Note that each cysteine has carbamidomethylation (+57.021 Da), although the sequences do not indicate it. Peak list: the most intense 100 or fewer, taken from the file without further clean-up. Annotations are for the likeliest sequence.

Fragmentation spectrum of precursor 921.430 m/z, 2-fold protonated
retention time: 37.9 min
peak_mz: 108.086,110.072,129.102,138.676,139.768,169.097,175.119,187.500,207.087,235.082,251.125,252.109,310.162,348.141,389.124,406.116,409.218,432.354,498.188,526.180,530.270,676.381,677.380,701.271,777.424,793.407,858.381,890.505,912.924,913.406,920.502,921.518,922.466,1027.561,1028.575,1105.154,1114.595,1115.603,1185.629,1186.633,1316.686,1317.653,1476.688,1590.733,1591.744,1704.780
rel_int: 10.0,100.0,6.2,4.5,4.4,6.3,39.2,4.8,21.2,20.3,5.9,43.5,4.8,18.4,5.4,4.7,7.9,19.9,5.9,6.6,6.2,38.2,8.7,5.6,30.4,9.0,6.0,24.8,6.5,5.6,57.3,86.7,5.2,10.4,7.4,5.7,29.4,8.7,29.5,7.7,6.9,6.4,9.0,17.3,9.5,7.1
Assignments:
175.119	y1 +R
409.218	y3 +YA
676.381	y6 +PAV
777.424	y7 +T
890.505	y8 +L
1027.561	y9 +H
1114.595	y10 +S
1185.629	y11 +A
1316.686	y12 +M
1476.688	y13 +C
1590.733	y14 +N
1704.780	y15 +N
252.109	b2 +HN
526.180	b4 +NC
235.082	b2-NH3
348.141	b3-H2O
498.188	a4
912.924	p-NH3++
169.097	internal PA
389.124	internal NNC
110.072	immonium H
677.380	y6 isotope
1115.603	y10 isotope
1186.633	y11 isotope
1591.744	y14 isotope
Best match: HNNCMASHLTPAVYAR [0.99]
Modifications: only the fixed ones
Monoisotopic mass: 1840.8461 Da
Explained intensity: 63%
Backbone bonds with an ion: 12 of 15
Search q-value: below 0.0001
From protein: Creatine kinase U-type, mitochondrial (Ckmt1, P30275)
Observed mass: 1840.845 Da
Residues whose order the peaks leave open: P11-V13, Y14-A15

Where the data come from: Species sampled: Mus musculus. Sample conditions: strain: C57BL/6J; material: hippocampus; time: 7 days after status epilepticus induction. enzyme=trypsin. Acquisition was done on Q Exactive.